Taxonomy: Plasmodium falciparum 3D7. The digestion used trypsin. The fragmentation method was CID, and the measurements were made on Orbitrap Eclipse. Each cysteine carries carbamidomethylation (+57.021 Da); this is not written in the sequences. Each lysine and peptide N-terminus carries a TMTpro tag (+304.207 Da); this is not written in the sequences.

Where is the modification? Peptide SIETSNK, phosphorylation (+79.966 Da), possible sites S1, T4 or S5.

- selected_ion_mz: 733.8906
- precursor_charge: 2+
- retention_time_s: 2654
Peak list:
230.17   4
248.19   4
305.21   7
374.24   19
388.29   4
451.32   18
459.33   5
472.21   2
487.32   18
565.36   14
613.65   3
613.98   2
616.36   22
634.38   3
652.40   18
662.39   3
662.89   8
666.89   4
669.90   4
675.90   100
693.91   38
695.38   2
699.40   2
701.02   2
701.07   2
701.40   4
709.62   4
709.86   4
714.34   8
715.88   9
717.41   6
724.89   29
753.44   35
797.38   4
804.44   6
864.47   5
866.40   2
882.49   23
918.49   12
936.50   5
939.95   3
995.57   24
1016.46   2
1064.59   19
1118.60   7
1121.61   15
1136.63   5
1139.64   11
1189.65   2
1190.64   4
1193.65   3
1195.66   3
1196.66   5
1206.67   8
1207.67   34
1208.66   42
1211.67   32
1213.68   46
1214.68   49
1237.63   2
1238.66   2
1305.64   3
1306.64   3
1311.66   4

The location is S1: S[Phospho]IETSNK. y4 at 753.44, y5 at 882.49 and y6 at 995.57 can be matched with the modification on S1, but not with it on T4. y4 at 753.44, y5 at 882.49 and y6 at 995.57 can be explained by S1 but not by S5.

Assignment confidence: 99%
Annotated peaks:
* 753.44 = y4
* 724.89 = p-H2O++
* 995.57 = y6
* 882.49 = y5
* 616.36 = b3-H3PO4
* 652.40 = y3
* 451.32 = y1
* 487.32 = b2-H3PO4
* 565.36 = y2
* 918.49 = b6-H3PO4
* 714.34 = b3
* 305.21 = tag ion
* 717.41 = b4-H3PO4
* 804.44 = b5-H3PO4
* 864.47 = y5-H2O
* 797.38 = b4-H2O
* 634.38 = y3-H2O
* 1016.46 = b6
* 472.21 = b1